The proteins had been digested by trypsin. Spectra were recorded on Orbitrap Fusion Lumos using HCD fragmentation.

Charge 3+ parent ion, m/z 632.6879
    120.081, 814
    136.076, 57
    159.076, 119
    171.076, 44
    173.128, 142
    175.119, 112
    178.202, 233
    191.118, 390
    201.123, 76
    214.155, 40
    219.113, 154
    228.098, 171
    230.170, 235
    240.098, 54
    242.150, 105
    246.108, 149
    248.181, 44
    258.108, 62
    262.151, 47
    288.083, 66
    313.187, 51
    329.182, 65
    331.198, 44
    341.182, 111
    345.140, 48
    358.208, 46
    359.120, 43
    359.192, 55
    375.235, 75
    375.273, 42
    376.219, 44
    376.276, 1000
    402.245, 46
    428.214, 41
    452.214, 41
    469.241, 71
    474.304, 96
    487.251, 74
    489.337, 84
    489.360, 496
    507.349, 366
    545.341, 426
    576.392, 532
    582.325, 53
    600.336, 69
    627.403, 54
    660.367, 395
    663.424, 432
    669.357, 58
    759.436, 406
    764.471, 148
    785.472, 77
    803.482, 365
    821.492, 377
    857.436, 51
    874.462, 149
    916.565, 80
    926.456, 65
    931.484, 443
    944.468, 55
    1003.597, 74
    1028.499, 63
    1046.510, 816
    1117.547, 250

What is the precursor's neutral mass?
Subtract 1.00728 from the m/z and multiply the result by 3: 1895.042 Da.

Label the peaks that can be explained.
y1 376.276 | y2 489.360 | y3 576.392 | y4 663.424 | y5 764.471 | y6 821.492 | b2 159.076 | b3 246.108 | b4 359.192 | b5 487.251 | b6 600.336 | y6-H2O 803.482 | y6-H2O(2+) 402.245 | y7-H2O 916.565 | y8-H2O 1003.597 | b3-H2O 228.098 | b4-H2O 341.182 | b5-H2O 469.241 | b6-H2O 582.325 | b7-H2O 669.357 | b9-H2O 857.436 | b10-H2O 944.468 | a4 331.198 | int SLQ 329.182 | tag ion 230.170

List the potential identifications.
- TGSLQLSSTSIGTSSLK[TMT6plex] (confident)

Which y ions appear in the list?
y1, y2, y3, y4, y5 and y6.

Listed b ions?
b2, b3, b4, b5 and b6.